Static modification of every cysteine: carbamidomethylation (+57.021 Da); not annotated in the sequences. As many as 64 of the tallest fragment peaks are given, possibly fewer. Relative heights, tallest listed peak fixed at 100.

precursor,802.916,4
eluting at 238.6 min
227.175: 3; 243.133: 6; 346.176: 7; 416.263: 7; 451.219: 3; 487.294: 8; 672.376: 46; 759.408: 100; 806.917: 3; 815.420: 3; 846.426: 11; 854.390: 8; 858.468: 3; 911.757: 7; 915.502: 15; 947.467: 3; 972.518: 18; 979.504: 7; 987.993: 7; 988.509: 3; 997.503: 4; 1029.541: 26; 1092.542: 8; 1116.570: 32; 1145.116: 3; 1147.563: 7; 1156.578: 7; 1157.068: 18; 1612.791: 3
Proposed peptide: QPLELTESVEKFDIYVTVSGGGVSGQAGAIR picked at isotope +1 (prob. 70%); Q(+0.98)PLELTESVEKFDIYVTVSGGGVSGQAGAIR (prob. 15%)
Protein match: Small ribosomal subunit protein uS9 (rpsI, Q88N96); Location: 50-80
Fragment annotation under the best match:
243.133 int. LE
416.263 y4+
451.219 b4-NH3+
487.294 y5+
672.376 y7+
759.408 y8+
815.420 b14++
858.468 y9+
915.502 y10+
972.518 y11+
979.504 b9-H2O+
987.993 b17-H2O++
1029.541 y12+
1116.570 y13+
1612.791 b14-NH3+

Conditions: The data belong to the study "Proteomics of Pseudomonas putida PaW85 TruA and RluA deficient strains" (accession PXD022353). The biological source of the sample is Pseudomonas putida KT2440. The sample: strain: PaW85 (KT2440 isogenic); material: whole cells; genotype: rluA deletion; medium: M9 glucose + casamino acids; time: mid-log phase. The protease here was trypsin. Spectra were acquired on LTQ Orbitrap XL.